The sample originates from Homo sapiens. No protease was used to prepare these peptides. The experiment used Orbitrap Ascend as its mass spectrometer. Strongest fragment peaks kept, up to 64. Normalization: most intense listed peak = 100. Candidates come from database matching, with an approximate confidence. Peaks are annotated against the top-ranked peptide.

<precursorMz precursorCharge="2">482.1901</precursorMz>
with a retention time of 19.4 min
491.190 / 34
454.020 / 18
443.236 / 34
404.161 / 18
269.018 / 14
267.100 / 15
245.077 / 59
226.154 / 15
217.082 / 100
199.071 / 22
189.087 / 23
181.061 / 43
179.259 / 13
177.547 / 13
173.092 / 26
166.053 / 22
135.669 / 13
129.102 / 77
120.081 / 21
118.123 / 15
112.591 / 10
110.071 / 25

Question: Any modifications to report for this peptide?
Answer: Yes: oxidation on M8.

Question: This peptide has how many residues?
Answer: Its length is 8 residues.

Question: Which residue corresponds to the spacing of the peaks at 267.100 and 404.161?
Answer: Gap of 137.061 observed, consistent with residue mass 137.059 for histidine (H).

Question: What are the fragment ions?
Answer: [(166.053, "y1 +M[Oxidation]"), (267.100, "y2 +T"), (404.161, "y3 +H"), (491.190, "y4 +S"), (245.077, "b2 +DE"), (217.082, "a2"), (110.071, "immonium H")]

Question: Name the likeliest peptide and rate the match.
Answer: DELDSHTM[Oxidation]
Match probability: 99%